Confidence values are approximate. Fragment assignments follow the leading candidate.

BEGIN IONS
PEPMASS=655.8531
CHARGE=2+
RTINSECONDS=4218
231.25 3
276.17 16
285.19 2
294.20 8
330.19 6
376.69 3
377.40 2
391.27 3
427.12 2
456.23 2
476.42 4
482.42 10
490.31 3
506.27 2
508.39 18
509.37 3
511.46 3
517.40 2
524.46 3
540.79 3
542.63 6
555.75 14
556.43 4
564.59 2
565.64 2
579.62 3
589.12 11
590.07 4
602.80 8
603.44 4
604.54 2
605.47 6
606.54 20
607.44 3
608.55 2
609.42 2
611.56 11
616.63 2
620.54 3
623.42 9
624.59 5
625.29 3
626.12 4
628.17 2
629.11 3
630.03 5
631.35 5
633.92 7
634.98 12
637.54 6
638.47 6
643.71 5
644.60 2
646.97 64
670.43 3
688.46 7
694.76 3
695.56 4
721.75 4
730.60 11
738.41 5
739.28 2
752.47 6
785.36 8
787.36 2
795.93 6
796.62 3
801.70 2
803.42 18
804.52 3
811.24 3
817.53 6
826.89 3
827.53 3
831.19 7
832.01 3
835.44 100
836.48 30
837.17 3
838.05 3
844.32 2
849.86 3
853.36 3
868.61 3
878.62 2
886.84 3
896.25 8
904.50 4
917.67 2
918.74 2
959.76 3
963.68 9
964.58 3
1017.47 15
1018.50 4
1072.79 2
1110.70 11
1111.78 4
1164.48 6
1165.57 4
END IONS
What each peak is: 294.20 is y2 +FK | 508.39 is y4 +TI | 623.42 is y5 +D | 738.41 is y6 +D | 835.44 is y7 +P | 963.68 is y8 +K | 482.42 is y8^2 | 1110.70 is y9 +F | 555.75 is y9^2 | 606.54 is y10^2 +T | 476.42 is b4 | 688.46 is b6 +PD | 803.42 is b7 +D | 904.50 is b8 +T | 1017.47 is b9 +I | 276.17 is y2-18 | 605.47 is y5-18 | 817.53 is y7-18 | 330.19 is b3-18 | 556.43 is b5-17 | 670.43 is b6-18 | 646.97 is prec-18^2 | 509.37 is y4 isotope | 739.28 is y6 isotope | 804.52 is b7 isotope | 836.48 is y7 isotope | 964.58 is y8 isotope | 1018.50 is b9 isotope | 1111.78 is y9 isotope
Match: VTFKPDDTIFK (confidence 99%)
Modified residues: none
Calculated monoisotopic mass: 1309.6918 Da
Matched intensity: 59%
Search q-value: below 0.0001

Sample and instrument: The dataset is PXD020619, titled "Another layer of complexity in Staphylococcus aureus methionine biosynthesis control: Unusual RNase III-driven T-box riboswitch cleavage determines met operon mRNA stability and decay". Taxonomy: Staphylococcus aureus subsp. aureus str. Newman. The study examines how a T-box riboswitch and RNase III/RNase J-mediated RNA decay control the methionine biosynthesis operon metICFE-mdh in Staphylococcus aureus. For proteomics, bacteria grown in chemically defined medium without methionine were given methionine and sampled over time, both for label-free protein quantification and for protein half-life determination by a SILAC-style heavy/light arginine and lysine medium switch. Experimental condition: strain: Newman; material: cells; medium: chemically defined medium without methionine; treatment: methionine addition after methionine deprivation; dose: 10 mM methionine; time: 240 min after methionine addition; method: Orbitrap Elite, label-free. The protease used was trypsin. Method used for fragmentation: CID. Fragments were measured at unit resolution, so match them within 0.5 m/z.